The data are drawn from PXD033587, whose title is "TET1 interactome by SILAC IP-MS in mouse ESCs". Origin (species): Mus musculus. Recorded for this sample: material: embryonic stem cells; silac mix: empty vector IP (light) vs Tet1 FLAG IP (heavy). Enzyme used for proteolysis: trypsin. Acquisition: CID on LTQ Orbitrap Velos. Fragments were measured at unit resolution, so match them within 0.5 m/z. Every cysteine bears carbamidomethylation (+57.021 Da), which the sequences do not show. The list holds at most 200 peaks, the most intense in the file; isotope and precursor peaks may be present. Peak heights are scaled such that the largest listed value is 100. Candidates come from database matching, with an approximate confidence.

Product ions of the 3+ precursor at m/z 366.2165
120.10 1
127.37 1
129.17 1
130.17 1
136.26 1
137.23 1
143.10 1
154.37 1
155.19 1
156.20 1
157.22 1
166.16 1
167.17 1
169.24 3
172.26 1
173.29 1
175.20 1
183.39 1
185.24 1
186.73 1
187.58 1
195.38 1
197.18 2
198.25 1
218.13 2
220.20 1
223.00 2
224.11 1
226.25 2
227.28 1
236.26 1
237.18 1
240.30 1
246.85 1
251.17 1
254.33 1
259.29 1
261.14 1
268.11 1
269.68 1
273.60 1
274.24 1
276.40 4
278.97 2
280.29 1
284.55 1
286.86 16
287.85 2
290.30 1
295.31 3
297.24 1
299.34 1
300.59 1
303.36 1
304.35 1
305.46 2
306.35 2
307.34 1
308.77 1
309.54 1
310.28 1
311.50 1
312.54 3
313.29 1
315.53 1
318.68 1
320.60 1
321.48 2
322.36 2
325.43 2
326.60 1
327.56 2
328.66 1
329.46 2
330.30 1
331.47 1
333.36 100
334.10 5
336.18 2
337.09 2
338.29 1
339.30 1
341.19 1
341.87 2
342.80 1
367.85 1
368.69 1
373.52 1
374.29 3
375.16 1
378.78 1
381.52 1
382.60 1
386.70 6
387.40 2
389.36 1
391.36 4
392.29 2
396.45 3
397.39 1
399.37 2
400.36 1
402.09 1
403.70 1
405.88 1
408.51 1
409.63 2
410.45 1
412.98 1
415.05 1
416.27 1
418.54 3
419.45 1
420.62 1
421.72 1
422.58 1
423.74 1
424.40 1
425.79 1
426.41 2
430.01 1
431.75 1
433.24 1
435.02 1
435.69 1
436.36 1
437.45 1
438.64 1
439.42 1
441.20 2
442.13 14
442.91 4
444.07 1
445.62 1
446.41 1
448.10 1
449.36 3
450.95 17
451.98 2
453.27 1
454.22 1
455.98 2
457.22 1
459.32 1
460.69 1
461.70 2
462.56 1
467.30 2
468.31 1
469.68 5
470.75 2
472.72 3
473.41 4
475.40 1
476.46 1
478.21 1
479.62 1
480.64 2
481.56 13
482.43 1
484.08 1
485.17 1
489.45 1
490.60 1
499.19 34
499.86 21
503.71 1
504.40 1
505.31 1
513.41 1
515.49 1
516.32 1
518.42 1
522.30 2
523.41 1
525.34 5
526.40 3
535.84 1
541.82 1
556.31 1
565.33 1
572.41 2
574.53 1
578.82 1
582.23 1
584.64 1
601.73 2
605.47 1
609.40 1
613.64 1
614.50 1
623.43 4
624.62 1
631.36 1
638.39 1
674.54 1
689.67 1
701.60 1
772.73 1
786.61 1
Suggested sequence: VPQAEGPPK[+8.0142]R[+10.0083] 0.95
Molecular formula: C35[13C]12H79N9[15N]6O14
Mass error: +11.0 ppm
Backbone bonds with an ion: 5 of 9
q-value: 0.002
Labelled peaks: {"418.54": "y3", "286.86": "y5 2+", "450.95": "y8 2+", "499.19": "y9 2+", "333.36": "y9 3+", "396.45": "b4", "525.34": "b5", "442.13": "y8-H2O 2+", "169.24": "a2", "397.39": "b4 iso1"}